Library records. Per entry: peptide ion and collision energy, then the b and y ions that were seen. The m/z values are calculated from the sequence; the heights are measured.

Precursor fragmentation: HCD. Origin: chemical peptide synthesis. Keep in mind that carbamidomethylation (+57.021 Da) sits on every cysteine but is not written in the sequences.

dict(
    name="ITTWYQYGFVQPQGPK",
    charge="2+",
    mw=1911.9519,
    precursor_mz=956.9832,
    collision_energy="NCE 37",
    masses=np.array([1411.70,1248.64,1120.58,957.52,900.49,753.43,654.36,526.30,502.27,429.25,316.19,301.19,244.17,215.14,147.11]),
    heights=np.array([3,3,11,18,4,6,6,100,1,6,2,32,8,5,2]),
    ion=["y12","y11","y10","y9","y8","y7","y6","y5","b4","y4","b3","y3","y2","b2","y1"]
)

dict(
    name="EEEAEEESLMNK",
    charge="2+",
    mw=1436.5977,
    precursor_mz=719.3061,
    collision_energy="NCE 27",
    masses=np.array([1179.52,1050.48,979.44,850.40,721.35,592.31,505.28,459.17,392.20,388.14,261.16,259.09,147.11]),
    heights=np.array([55,76,100,79,45,41,21,14,38,17,52,52,17]),
    ion=["y10","y9","y8","y7","y6","y5","y4","b4","y3","b3","y2","b2","y1"]
)

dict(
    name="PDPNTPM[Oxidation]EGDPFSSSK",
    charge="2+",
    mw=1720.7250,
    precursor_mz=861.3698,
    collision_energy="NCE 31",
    masses=np.array([1509.65,1412.60,1298.56,1197.51,1100.46,1070.41,953.42,898.36,824.38,812.84,767.36,755.33,652.33,649.78,599.26,555.28,525.23,424.18,408.21,321.18,310.14,234.14,213.09,147.11]),
    heights=np.array([3,4,11,75,6,10,9,2,15,5,4,77,100,10,23,3,21,11,15,12,3,8,19,5]),
    ion=["y14","y13","y12","y11","y10","b10","y9","b8","y8","y15^2","y7","y14^2","y6","y12^2","y11^2","y5","b5","b4","y4","y3","b3","y2","b2","y1"]
)

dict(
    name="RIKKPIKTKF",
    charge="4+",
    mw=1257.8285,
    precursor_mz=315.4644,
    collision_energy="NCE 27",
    masses=np.array([733.46,636.41,526.38,523.32,432.81,431.28,398.29,395.23,368.76,367.23,365.26,312.22,294.18,288.88,270.19,263.69,245.16,166.09]),
    heights=np.array([27,28,81,58,11,17,89,42,35,100,13,20,34,14,62,73,16,48]),
    ion=["y6","y5","b4","y4","b7^2","y7^2","b3","y3","b6^2","y6^2","b9^3","b5^2","y2","b7^3","b2","b4^2","y6^3","y1"]
)

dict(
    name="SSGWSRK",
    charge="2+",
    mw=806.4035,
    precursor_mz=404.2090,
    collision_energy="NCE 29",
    masses=np.array([720.38,661.31,633.35,576.33,390.25,360.69,317.18,303.21,288.67,175.07,147.11]),
    heights=np.array([14,3,100,26,42,58,48,3,11,31,8]),
    ion=["y6","b6","y5","y4","y3","y6^2","y5^2","y2","y4^2","b2","y1"]
)

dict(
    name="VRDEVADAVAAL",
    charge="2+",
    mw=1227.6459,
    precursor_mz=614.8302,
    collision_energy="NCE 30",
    masses=np.array([1097.56,1026.52,955.48,856.42,785.38,670.35,599.31,513.76,500.25,478.25,428.71,393.19,371.20,335.68,274.18,203.14,132.10]),
    heights=np.array([11,41,50,100,29,7,7,11,4,38,65,11,2,2,8,32,17]),
    ion=["b11","b10","b9","b8","b7","b6","b5","b10^2","b4","b9^2","b8^2","b7^2","b3","b6^2","y3","y2","y1"]
)

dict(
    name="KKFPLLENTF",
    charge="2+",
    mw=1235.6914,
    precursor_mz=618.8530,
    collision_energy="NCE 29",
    masses=np.array([1108.60,1071.62,980.51,970.57,856.53,833.44,736.39,727.49,623.30,614.40,536.31,510.22,501.32,485.79,428.77,404.27,381.18,364.25,267.13,257.20,166.09]),
    heights=np.array([9,25,25,64,60,63,4,64,10,32,97,13,4,28,7,100,18,2,88,37,57]),
    ion=["y9","b9","y8","b8","b7","y7","y6","b6","y5","b5","b9^2","y4","b4","b8^2","b7^2","b3","y3","b6^2","y2","b2","y1"]
)

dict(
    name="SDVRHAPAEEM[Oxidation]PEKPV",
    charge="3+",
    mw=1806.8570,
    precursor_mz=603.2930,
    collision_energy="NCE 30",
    masses=np.array([1239.54,1142.54,1092.51,1045.49,974.45,963.46,845.41,834.42,797.37,733.32,716.36,666.33,620.27,595.29,571.77,569.33,546.76,482.24,458.24,417.71,382.20,358.69,343.23,333.67,298.15,285.17,215.14,203.07]),
    heights=np.array([10,4,10,4,5,10,6,8,22,19,9,52,45,15,23,39,37,31,5,20,9,5,12,17,8,6,100,2]),
    ion=["b11","y10","b10","y9","y8","b9","y7","b8","b14^2","b13^2","y6","b6","b11^2","b5","y10^2","y5","b10^2","b9^2","b4","b8^2","b7^2","y6^2","y3","b6^2","b5^2","y5^2","y2","b2"]
)

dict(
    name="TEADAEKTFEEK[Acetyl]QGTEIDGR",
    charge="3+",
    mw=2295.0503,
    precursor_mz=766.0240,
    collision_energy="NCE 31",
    masses=np.array([1551.73,1450.68,1303.61,1251.54,1174.57,1045.53,1033.49,997.97,993.45,940.46,875.42,840.42,747.36,690.34,589.29,460.25,417.16,347.17,302.13,232.14,231.10]),
    heights=np.array([14,5,7,14,7,18,35,7,6,8,44,16,100,26,17,15,5,16,6,46,60]),
    ion=["y13","y12","y11","b11","y10","y9","y18^2","y17^2","b9","y16^2","y8","y14^2","y7","y6","y5","y4","b4","y3","b3","y2","b2"]
)

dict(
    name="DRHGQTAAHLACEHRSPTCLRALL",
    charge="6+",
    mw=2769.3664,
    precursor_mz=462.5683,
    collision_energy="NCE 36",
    masses=np.array([842.42,837.40,766.36,745.44,724.33,695.32,675.99,662.37,645.33,642.30,594.27,593.84,585.41,579.79,544.27,487.73,472.32,466.22,440.21,419.20,409.19,386.86,383.68,363.18,348.16,325.49,297.64,272.14,245.19,233.61,205.10,156.08,132.10]),
    heights=np.array([3,24,4,10,2,3,2,3,3,4,7,2,19,7,10,80,24,15,3,50,15,14,45,18,31,47,43,16,6,7,35,4,100]),
    ion=["y14^2","b8","b7","y6","b13^2","b6","b18^3","y11^2","y16^3","b17^3","b5","y10^2","y5","b11^2","b10^2","b9^2","y4","b4","b12^3","b8^2","b3","b11^3","b7^2","b10^3","b6^2","b9^3","b5^2","b2","y2","b4^2","b3^2","b4^3","y1"]
)